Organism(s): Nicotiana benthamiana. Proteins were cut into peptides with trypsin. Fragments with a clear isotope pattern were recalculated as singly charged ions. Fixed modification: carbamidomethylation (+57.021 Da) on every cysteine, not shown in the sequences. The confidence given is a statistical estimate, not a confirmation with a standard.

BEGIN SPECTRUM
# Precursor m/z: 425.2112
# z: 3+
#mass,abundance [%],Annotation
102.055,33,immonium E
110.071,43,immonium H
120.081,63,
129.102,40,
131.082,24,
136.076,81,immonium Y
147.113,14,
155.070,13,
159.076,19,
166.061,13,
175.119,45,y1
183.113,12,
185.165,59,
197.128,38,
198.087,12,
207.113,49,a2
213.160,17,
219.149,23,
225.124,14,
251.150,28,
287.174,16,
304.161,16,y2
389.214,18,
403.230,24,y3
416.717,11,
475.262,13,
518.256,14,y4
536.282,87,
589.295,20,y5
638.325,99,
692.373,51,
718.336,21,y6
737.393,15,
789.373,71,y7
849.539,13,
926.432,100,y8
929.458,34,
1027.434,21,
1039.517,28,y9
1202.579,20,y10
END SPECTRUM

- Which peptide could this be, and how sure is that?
  AYLHAEADVER
P(correct): 99%